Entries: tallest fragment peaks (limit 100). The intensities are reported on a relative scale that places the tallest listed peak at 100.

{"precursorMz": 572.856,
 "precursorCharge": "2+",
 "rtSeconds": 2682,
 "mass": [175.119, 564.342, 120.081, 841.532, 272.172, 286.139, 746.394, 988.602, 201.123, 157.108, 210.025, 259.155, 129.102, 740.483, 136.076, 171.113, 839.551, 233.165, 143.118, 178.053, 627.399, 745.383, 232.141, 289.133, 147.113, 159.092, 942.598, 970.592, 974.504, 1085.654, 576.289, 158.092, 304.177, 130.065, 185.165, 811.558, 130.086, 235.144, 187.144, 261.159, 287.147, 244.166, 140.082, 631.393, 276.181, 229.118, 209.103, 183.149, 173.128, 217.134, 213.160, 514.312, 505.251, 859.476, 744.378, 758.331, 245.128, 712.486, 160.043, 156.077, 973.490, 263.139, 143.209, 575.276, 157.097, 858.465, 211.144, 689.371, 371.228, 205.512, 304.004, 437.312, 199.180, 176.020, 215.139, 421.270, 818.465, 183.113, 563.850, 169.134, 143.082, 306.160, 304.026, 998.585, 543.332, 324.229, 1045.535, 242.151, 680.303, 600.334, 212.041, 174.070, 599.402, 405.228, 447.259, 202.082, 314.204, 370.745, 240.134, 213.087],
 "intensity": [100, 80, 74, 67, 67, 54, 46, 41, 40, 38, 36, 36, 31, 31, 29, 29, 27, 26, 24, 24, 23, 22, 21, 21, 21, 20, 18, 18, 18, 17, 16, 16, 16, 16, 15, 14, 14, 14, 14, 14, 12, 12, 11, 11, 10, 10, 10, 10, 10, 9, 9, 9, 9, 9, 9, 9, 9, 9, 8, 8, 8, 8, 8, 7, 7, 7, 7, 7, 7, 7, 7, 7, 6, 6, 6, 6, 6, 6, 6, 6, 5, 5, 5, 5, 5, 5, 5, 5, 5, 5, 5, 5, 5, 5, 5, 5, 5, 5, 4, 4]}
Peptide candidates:
- RFPIILVMR - confident, 99%
Mods: none
Formula: C54H93N15O10S
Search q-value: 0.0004
From protein: Oocyte-secreted protein 4A (OOSP4A, A0A2R8YFL7)
Residues: 116-124
Organism: Homo sapiens
Measured neutral mass: 1143.697 Da
Interpreted peaks: y1 175.12, p-NH3(2+) 564.34, imm. F 120.08, y7 841.53, y8 988.60, y1-H2O 157.11, b6 740.48, b7 839.55, b5 627.40, y2-NH3 289.13, a8 942.60, b8 970.59, y1-NH3 158.09, b2 304.18, a7 811.56, y5 631.39, a2 276.18, b4 514.31, a6 712.49, internal PIIL 437.31, y7(2+) 421.27, p-H2O(2+) 563.85, y2 306.16, internal PII 324.23, a5 599.40, y3 405.23, b5(2+) 314.20, b6(2+) 370.75

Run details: The sample derives from Homo sapiens. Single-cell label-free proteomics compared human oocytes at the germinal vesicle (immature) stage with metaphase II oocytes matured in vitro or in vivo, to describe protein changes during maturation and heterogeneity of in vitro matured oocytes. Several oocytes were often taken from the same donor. Sample details: material: oocyte (single cell); time: metaphase II; treatment: in vivo maturation. Enzymatic digestion was performed using trypsin. Which instrument and fragmentation? Q Exactive HF and HCD.